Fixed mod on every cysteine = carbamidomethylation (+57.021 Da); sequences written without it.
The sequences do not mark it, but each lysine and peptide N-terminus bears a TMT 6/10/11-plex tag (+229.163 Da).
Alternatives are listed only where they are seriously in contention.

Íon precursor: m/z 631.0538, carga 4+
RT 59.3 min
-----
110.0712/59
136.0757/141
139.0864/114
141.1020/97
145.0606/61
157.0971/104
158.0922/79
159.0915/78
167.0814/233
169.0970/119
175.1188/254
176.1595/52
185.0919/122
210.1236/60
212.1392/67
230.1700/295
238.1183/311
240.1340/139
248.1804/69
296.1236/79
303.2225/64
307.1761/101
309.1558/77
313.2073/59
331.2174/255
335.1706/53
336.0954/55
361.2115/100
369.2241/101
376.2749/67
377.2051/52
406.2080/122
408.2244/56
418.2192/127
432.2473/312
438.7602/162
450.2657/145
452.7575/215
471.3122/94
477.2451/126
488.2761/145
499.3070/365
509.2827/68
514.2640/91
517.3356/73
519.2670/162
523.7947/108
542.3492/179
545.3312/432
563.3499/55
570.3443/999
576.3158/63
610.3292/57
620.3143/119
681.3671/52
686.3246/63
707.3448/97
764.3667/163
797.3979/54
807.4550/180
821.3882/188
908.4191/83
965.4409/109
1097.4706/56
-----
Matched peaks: 158.0922 = y1-17, 159.0915 = imm(W), 175.1188 = y1, 230.1700 = cleaved tag, 240.1340 = PAA internal, 303.2225 = a1, 331.2174 = b1, 336.0954 = PAS(ph) internal, 408.2244 = PAAPA internal, 418.2192 = y3, 471.3122 = a3, 499.3070 = b3, 519.2670 = y4, 542.3492 = a4, 570.3443 = b4, 620.3143 = y5, 707.3448 = y6, 764.3667 = y7, 807.4550 = b7-98, 821.3882 = y8, 908.4191 = y9, 965.4409 = y10
Best match: TPAAPAS(ph)PAAVPSEGSGGSTTGWR (99%)
Mods: phosphorylation on S7
Monoisotopic mass: 2520.1849 Da
Intensity explained: 47%
Organism: Homo sapiens
Order not fixed by the main ion series: P2-A3, P5-E14, G22-W23

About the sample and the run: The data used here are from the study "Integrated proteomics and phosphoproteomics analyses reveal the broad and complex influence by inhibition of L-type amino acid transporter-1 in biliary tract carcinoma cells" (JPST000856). The sample is from Homo sapiens. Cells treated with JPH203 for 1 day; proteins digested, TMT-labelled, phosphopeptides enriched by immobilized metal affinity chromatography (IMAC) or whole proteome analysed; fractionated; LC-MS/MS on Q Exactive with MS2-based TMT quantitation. Sample details: strain: KKU-100; material: biliary tract cancer cells; extract: IMAC phosphopeptide enrichment. Cleaved with trypsin. Instrument of acquisition: Q Exactive.